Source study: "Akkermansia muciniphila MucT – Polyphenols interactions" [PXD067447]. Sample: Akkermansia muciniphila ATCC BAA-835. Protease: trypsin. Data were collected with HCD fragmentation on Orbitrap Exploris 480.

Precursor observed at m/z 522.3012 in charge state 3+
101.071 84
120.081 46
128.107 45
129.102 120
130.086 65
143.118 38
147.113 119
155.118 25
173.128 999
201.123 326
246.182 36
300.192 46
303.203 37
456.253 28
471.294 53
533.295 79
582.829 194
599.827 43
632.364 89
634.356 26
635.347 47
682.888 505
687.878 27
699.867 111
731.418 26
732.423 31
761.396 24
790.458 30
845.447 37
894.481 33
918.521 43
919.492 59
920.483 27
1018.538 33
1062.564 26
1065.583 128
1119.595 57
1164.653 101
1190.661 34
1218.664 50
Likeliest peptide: TVTVVFQRYPAGVK - 99%
Formula: C73H117N19O19
Calculated monoisotopic mass: 1563.8773 Da
Precursor error: +2.8 ppm
Matched intensity: 80%
Backbone bonds with an ion: 12 of 13
Protein match: exo-alpha-sialidase (Amuc_0625, B2UPI5)
Protein's organism: Akkermansia muciniphila
Observed mass: 1563.882 Da
Residues whose order the peaks leave open: P10-A11
Marked peaks:
147.113: y1
246.182: y2
303.203: y3
471.294: y5
634.356: y6
790.458: y7
918.521: y8
1065.583: y9
533.295: y9^2
1164.653: y10
582.829: y10^2
632.364: y11^2
682.888: y12^2
732.423: y13^2
201.123: b2
129.102: y1-18
130.086: y1-17
173.128: a2
300.192: int. VTV
101.071: Q immonium
120.081: F immonium